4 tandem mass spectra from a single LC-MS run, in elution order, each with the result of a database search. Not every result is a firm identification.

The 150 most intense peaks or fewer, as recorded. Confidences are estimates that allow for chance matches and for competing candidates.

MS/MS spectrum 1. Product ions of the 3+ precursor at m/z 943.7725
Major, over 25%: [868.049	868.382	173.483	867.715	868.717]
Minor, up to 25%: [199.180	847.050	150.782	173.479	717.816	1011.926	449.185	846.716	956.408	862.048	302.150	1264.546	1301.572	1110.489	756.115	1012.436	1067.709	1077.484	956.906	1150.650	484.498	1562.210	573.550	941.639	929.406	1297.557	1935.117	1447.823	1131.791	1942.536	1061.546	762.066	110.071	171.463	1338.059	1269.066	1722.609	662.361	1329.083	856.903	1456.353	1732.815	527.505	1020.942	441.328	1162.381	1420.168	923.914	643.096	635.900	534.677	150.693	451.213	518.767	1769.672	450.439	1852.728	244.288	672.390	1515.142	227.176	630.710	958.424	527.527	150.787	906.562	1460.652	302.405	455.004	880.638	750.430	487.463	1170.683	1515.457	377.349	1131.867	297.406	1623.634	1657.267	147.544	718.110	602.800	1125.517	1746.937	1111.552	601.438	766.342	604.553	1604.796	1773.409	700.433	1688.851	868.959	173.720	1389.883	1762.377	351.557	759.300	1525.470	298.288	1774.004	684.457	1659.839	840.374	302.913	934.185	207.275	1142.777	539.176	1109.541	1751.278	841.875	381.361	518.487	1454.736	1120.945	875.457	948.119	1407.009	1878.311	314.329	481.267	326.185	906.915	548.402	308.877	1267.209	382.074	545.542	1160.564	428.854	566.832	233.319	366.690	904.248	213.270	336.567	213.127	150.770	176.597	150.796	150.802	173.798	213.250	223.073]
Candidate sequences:
* IIPGFM[Oxidation]IQGGDFTHGDGTGGESIYGER via the M+2 peak	40%
* IIPGFM[Oxidation]IQ[Deamidated]GGDFTHGDGTGGESIYGER via the M+1 peak	15%
* IIP[Oxidation]GFMIQGGDFTHGDGTGGESIYGER via the M+2 peak	5%
Explained peaks (best match): 110.071 -> imm H | 199.180 -> a2 | 227.176 -> b2 | 717.816 -> y14²⁺ | 841.875 -> y16²⁺ | 867.715 -> y25³⁺ | 868.049 -> y25³⁺ 13C | 868.382 -> y25³⁺ 13C2 | 868.717 -> y25³⁺ 13C3 | 956.408 -> y19²⁺ | 956.906 -> y19²⁺ 13C | 1011.926 -> y20-NH3²⁺ | 1012.436 -> y20-NH3²⁺ 13C | 1125.517 -> y11 | 1297.557 -> y13

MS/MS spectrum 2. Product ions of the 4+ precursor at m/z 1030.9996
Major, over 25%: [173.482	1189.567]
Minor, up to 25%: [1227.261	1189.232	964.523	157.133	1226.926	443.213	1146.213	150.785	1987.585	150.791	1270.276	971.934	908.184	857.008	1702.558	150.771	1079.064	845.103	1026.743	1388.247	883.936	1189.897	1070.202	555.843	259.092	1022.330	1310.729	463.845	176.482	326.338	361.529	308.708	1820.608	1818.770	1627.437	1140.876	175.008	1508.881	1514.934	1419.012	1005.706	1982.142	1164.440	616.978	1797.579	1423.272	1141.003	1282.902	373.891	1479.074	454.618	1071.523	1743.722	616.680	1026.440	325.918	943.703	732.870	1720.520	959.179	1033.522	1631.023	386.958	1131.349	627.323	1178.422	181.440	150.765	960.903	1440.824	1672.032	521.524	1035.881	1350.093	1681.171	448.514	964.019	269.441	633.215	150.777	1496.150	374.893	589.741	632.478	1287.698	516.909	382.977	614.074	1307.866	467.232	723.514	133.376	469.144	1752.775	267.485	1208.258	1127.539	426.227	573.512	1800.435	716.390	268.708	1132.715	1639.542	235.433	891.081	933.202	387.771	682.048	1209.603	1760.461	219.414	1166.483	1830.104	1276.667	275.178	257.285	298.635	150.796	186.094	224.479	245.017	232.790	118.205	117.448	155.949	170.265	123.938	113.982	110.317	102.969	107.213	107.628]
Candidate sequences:
* ALEEIGAGDQGHMFGYATDETPELM[Oxidation]PLTHVLATQLGYK via the M+1 peak	55%
Explained peaks: 157.133 -> a2 | 443.213 -> b4 | 964.019 -> y17²⁺ | 964.523 -> y17²⁺ 13C | 1079.064 -> y19²⁺ | 1146.213 -> y31³⁺ | 1440.824 -> y13 | 1496.150 -> b28²⁺

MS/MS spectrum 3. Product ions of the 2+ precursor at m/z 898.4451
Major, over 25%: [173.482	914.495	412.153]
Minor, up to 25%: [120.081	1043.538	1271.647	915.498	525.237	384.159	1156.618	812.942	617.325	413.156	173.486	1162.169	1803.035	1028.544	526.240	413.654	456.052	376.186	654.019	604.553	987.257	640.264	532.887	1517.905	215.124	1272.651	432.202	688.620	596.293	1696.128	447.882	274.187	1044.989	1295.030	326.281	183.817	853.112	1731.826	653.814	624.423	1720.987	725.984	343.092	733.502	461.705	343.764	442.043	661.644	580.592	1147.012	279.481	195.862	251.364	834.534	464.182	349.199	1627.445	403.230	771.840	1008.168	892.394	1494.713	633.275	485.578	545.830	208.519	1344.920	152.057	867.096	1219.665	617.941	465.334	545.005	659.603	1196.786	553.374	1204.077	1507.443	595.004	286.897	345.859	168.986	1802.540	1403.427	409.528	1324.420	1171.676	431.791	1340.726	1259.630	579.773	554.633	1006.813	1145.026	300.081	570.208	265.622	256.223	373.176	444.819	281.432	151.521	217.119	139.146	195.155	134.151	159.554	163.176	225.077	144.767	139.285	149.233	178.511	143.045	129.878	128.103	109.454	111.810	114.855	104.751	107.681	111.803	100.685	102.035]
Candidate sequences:
* C[Trioxidation]IFLDLEPTVVDEVR	85%
Mods: trioxidation on C1
Molecular formula: C78H126N18O28S
Matched intensity: 29%
Backbone bonds with an ion: 8 of 14
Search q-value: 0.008
Explained peaks: 120.081 -> imm F | 274.187 -> y2 | 376.186 -> internal FLD | 384.159 -> a3 | 403.230 -> y3 | 412.153 -> b3 | 413.156 -> b3 13C | 525.237 -> b4 | 526.240 -> b4 13C | 617.325 -> y5 | 640.264 -> b5 | 914.495 -> y8 | 915.498 -> y8 13C | 1043.538 -> y9 | 1156.618 -> y10 | 1271.647 -> y11 | 1272.651 -> y11 13C

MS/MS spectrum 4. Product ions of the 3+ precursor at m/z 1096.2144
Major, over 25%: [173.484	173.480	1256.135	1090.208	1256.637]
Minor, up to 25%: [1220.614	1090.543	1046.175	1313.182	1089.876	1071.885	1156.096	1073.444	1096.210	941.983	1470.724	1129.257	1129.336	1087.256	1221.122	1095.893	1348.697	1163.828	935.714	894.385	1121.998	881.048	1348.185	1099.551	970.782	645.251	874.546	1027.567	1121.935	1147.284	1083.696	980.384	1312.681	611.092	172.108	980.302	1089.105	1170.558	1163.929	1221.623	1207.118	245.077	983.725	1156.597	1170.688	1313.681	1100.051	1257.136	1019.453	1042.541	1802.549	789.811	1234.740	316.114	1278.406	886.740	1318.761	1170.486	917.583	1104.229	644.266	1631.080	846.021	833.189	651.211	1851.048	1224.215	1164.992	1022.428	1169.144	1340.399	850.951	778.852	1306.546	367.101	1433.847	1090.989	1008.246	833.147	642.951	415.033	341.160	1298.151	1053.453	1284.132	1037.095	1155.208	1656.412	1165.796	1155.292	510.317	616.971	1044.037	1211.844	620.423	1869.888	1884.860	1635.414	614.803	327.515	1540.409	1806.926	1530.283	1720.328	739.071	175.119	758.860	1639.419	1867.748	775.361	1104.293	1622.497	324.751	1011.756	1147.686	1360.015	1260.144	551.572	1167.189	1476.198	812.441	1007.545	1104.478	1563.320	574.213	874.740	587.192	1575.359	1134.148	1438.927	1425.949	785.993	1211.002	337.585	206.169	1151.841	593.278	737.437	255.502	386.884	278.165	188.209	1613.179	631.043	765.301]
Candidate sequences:
* QAFDEAIAELDSLGEESYKDSTLIMQLLR via the M+1 peak	90%
Mods: none
Molecular formula: C143H229N35O51S
Matched intensity: 25%
Backbone bonds with an ion: 8 of 28
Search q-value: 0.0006
Protein's organism: Chlamydomonas reinhardtii
Explained peaks: 172.108 -> a2 | 175.119 -> y1 | 574.213 -> b5-NH3 | 644.266 -> b6-H2O | 645.251 -> b6-NH3 | 775.361 -> b7 | 941.983 -> y16²⁺ | 1089.876 -> precursor-H2O³⁺ | 1090.208 -> precursor-NH3³⁺ | 1090.543 -> precursor-NH3³⁺ 13C | 1099.551 -> y19²⁺ | 1100.051 -> y19²⁺ 13C | 1156.096 -> y20²⁺ | 1156.597 -> y20²⁺ 13C | 1220.614 -> y21²⁺ | 1221.122 -> y21²⁺ 13C | 1221.623 -> y21²⁺ 13C2 | 1256.135 -> y22²⁺ | 1256.637 -> y22²⁺ 13C | 1257.136 -> y22²⁺ 13C2 | 1312.681 -> y23²⁺ | 1313.182 -> y23²⁺ 13C | 1313.681 -> y23²⁺ 13C2 | 1348.185 -> y24²⁺ | 1348.697 -> y24²⁺ 13C

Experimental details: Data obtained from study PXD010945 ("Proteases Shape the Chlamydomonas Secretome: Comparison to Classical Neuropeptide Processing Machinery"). organism=Chlamydomonas reinhardtii. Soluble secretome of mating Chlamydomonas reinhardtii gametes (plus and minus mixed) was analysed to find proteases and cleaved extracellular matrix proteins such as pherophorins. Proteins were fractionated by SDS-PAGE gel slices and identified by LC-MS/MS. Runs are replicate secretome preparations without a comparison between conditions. Sample conditions: material: soluble secretome of mating gametes; extract: SDS-PAGE gel slice, tryptic digest. For digestion, trypsin was used. Spectra were recorded on Orbitrap Fusion using HCD fragmentation.